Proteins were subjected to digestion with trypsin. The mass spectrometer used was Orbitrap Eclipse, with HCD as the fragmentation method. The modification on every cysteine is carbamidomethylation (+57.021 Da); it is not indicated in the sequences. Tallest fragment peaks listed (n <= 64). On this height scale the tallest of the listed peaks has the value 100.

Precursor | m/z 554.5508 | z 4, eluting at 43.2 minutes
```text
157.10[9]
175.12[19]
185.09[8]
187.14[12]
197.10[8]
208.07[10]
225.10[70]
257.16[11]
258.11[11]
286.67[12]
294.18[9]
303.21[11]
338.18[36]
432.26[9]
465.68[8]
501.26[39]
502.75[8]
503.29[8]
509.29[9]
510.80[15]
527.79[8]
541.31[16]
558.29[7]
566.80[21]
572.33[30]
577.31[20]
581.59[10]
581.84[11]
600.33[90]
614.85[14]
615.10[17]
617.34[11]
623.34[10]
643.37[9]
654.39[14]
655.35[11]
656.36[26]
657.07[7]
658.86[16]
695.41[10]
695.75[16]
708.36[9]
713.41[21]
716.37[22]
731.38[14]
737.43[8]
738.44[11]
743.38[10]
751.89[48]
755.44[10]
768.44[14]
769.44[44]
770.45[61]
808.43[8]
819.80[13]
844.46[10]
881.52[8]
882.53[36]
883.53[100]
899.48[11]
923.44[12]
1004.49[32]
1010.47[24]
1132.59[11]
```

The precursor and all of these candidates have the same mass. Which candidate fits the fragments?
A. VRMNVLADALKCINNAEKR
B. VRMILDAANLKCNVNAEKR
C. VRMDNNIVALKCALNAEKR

Best fit: A
Looking at matched b and y ions, we get 20 for A, 5 for B and 6 for C.

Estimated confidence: very high
Annotation: 175.12 (y1); 258.11 (internal ADA); 303.21 (y2); 432.26 (y3); 501.26 (b4); 502.75 (y8²⁺); 503.29 (y4); 558.29 (y9-NH3²⁺); 566.80 (y9²⁺); 572.33 (a5); 600.33 (b5); 617.34 (y5); 623.34 (y10²⁺); 658.86 (y11²⁺); 713.41 (b6); 716.37 (y12²⁺); 731.38 (y6); 743.38 (y13-NH3²⁺); 751.89 (y13²⁺); 808.43 (y14²⁺); 844.46 (y7); 899.48 (b8); 1004.49 (y8); 1132.59 (y9)
Probable second peptide in the scan: SHLLFFVSR (2+, m/z 553.31): 225.10 (b2); 338.18 (b3); 655.35 (y5); 768.44 (y6); 881.52 (y7)